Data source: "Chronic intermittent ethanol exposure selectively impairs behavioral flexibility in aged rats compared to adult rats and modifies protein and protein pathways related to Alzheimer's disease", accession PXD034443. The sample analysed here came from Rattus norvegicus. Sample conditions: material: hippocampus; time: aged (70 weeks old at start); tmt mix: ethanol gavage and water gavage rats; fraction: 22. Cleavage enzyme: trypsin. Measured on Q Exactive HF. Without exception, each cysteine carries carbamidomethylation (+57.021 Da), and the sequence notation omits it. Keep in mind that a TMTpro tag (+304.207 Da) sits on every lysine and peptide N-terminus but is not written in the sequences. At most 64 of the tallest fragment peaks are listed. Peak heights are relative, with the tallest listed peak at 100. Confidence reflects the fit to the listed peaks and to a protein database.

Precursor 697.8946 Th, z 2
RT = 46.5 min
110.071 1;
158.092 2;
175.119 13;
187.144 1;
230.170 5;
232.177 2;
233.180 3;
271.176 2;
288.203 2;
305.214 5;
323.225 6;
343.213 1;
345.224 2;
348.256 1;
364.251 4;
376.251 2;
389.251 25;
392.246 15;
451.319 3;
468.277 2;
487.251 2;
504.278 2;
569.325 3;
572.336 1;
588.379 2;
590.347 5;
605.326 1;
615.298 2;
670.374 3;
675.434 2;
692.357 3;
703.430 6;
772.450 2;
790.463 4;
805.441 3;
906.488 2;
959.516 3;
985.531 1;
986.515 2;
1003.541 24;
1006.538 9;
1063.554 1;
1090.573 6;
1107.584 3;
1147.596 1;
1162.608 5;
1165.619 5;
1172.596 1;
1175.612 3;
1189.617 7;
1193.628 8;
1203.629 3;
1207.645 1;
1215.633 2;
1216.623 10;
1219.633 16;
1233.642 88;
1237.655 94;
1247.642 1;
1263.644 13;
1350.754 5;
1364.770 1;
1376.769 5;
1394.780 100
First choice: SPTLSTDTLR, 99%
Modifications: only the fixed ones
Error: +0.6 ppm
Matched intensity: 43%
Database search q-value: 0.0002
Protein match: IQ motif and SEC7 domain-containing protein 3 (Iqsec3, Q76M68)
Organism: Rattus norvegicus
Neutral mass: 1393.775 Da
Peak identities: 175.119 = y(1), 288.203 = y(2), 389.251 = y(3), 504.278 = y(4), 605.326 = y(5), 692.357 = y(6), 805.441 = y(7), 906.488 = y(8), 1003.541 = y(9), 392.246 = b(1), 590.347 = b(3), 703.430 = b(4), 790.463 = b(5), 1006.538 = b(7), 1107.584 = b(8), 158.092 = y(1)-17, 271.176 = y(2)-17, 487.251 = y(4)-17, 985.531 = y(9)-18, 986.515 = y(9)-17, 572.336 = b(3)-18, 772.450 = b(5)-18, 364.251 = a(1), 675.434 = a(4), 1394.780 = p, 615.298 = PTLSTD internal, 305.214 = tag ion